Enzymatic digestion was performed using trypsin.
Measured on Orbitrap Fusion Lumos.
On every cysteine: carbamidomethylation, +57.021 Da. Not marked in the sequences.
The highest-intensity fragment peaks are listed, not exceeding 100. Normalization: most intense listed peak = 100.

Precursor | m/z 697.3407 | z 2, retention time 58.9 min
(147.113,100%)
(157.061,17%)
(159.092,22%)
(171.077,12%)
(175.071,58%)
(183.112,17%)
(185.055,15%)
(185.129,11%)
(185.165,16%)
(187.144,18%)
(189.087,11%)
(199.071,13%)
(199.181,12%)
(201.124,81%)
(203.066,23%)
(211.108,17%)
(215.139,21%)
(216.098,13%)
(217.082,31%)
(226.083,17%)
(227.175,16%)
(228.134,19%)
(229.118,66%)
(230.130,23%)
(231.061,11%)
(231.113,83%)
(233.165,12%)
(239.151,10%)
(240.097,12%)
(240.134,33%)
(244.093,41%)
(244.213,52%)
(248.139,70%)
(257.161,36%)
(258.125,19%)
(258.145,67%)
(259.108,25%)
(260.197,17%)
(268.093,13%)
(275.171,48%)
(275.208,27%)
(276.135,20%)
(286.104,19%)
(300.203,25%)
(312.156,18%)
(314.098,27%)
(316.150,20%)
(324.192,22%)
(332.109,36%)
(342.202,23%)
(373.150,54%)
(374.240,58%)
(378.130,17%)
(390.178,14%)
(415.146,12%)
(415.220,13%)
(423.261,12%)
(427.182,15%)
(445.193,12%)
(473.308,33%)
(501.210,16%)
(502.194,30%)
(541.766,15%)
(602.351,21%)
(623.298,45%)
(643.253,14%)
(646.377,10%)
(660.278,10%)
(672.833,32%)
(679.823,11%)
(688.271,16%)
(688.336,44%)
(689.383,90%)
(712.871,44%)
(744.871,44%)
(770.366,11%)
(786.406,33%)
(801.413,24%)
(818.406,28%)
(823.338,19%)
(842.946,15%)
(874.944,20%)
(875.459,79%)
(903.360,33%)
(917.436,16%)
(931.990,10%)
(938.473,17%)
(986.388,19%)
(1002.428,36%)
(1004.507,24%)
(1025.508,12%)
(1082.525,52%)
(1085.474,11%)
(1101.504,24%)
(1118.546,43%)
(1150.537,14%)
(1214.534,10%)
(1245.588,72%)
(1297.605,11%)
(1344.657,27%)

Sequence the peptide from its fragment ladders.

The precursor m/z of 697.3407 at charge 2+ translates to a neutral mass of 1392.667 Da.

y series, read from the C-terminus, beginning at water plus a proton (19.018):
y1 147.113: +128.095 = K
y2 275.171: +128.058 = Q
y3 374.240: +99.069 = V
y4 473.308: +99.068 = V
y5 602.351: +129.043 = E
y6 689.383: +87.032 = S
y7 875.459: +186.076 = W
y8 1004.507: +129.048 = E
y9 1118.546: +114.039 = N
From the final y ion to the whole peptide (MH+): 275.13 = maybe F + Q, or K + M(+15.99); order not shown

b ions in order from the N-terminus, measured from a proton (1.007):
b2 276.135: +275.128 = maybe F + Q, or K + M(+15.99); order not shown
b3 390.178: +114.043 = N

Partial sequence: {275.128}NEWSEVVQK.

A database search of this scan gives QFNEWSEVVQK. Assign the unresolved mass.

The gap of 275.128 is QF, calculated 275.127.
Its calculated mass is 1392.667 Da, and the precursor gives 1392.667.

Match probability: 0.99
Interpreted peaks:
| m/z | ion |
|---|---|
| 147.113 | y1 |
| 159.092 | Imm-W |
| 248.139 | a2 |
| 257.161 | y2-H2O |
| 258.125 | b2-H2O |
| 258.145 | y2-NH3 |
| 259.108 | b2-NH3 |
| 275.171 | y2 |
| 276.135 | b2 |
| 316.150 | int(SEV) |
| 373.150 | b3-NH3 |
| 374.240 | y3 |
| 390.178 | b3 |
| 415.220 | int(SEVV) |
| 473.308 | y4 |
| 501.210 | b4-H2O |
| 502.194 | b4-NH3 |
| 602.351 | y5 |
| 688.271 | b5-NH3 |
| 688.336 | precursor-H2O^2 |
| 689.383 | y6 |
| 875.459 | y7 |
| 903.360 | b7-H2O |
| 1002.428 | b8-H2O |
| 1004.507 | y8 |
| 1101.504 | b9-H2O |
| 1118.546 | y9 |
Probably co-isolated: DSTDDTLVYGSHSYQYLK (3+, m/z 697.99): b2 203.066, y2 260.197, y3 423.261, y6 801.413, y7 938.473, y8 1025.508, y9 1082.525, y10 1245.588, y11 1344.657